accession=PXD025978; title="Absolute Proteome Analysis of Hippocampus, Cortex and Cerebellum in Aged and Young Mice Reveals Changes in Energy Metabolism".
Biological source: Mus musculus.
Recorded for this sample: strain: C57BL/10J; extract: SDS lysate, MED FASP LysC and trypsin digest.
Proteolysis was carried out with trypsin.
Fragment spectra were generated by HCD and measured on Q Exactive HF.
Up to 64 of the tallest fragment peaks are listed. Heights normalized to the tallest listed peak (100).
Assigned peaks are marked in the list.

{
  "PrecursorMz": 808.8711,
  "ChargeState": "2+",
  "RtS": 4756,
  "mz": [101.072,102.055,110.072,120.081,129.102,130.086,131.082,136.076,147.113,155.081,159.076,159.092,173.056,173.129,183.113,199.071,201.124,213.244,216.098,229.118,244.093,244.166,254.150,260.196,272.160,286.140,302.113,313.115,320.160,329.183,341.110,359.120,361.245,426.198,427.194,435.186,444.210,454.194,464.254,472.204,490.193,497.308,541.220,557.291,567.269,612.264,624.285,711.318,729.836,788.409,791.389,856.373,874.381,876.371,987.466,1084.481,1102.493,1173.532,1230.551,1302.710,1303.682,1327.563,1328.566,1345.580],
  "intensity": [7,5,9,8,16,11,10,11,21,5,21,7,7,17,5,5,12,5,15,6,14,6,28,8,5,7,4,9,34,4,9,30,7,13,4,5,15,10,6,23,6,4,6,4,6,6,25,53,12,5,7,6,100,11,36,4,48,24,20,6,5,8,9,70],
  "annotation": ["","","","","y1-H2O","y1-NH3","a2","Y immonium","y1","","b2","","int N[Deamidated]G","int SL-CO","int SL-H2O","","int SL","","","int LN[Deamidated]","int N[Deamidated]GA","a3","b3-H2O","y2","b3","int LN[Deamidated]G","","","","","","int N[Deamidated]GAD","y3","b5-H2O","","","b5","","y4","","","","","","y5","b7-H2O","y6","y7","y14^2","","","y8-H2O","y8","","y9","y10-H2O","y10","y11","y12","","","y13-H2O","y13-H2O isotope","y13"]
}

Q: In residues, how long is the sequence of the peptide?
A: 16 residues in total.

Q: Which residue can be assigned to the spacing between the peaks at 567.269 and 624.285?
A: Peak-to-peak difference 57.016; matches glycine (G), residue mass 57.021.

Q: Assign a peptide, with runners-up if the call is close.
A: ASLN[Deamidated]GADIYSGCCTLK [very high]

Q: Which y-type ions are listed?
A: y1, y2, y3, y4, y5, y6, y7, y8, y9, y10, y11, y12, y13 and y14.

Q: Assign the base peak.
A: The peak at m/z 874.381 belongs to y8, i.e. the last 8 residues (YSGCCTLK), charge 1+.

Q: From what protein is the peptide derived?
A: Heterogeneous nuclear ribonucleoprotein L (Hnrnpl, Q8R081), residues 246 to 261.

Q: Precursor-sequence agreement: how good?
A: Theoretical m/z = 808.8684, thus error = +3.4 ppm.